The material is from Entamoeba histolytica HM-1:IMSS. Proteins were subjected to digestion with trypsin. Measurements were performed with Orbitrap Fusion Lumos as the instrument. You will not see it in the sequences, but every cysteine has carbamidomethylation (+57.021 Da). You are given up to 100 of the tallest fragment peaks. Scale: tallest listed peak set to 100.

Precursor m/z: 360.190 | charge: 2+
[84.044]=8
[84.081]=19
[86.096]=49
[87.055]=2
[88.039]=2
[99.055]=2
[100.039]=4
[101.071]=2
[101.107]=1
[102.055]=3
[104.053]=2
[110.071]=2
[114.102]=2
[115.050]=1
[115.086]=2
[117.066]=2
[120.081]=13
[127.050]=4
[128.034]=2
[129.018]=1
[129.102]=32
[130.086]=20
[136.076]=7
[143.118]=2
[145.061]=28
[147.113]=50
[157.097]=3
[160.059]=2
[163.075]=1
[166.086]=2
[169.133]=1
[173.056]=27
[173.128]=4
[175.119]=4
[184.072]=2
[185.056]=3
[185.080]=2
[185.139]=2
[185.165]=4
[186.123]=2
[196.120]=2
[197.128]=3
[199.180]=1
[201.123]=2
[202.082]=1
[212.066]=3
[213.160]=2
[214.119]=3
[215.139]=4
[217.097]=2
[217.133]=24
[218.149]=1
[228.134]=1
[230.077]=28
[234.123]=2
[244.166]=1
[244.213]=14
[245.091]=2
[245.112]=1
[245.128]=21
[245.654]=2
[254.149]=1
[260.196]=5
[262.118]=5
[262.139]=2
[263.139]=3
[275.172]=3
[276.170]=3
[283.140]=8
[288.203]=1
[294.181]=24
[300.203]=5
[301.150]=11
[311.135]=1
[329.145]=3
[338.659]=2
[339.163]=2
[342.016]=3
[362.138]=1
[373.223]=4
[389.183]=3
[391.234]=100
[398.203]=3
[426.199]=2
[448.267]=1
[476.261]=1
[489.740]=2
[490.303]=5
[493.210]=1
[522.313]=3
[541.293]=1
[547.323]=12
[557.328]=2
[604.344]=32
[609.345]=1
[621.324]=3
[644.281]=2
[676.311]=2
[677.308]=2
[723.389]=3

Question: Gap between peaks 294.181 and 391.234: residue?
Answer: The residue mass of proline (P) is 97.053, which matches the gap of 97.053.

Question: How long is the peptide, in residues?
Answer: Residue count: 7.

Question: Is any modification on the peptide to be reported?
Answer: Yes. Present: deamidation on N1.

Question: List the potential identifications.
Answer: N(deam)GGVPFK [firm, 99%]

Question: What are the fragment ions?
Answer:
- imm. K-NH3, 84.081
- internal GG-CO, 87.055
- a1, 88.039
- imm. K, 101.107
- internal GG, 115.050
- imm. F, 120.081
- y1-H2O, 129.102
- y1-NH3, 130.086
- a2, 145.061
- y1, 147.113
- internal GV, 157.097
- internal VP-CO, 169.133
- b2, 173.056
- internal VP, 197.128
- a3, 202.082
- b3-H2O, 212.066
- internal GGV, 214.119
- internal PF-CO, 217.133
- b3, 230.077
- internal PF, 245.128
- y4^2, 245.654
- internal GVP, 254.149
- y2-H2O, 276.170
- y2, 294.181
- a4, 301.150
- b4-H2O, 311.135
- b4, 329.145
- y3-H2O, 373.223
- y3, 391.234
- a5, 398.203
- b5, 426.199
- y4, 490.303
- y5, 547.323
- y6, 604.344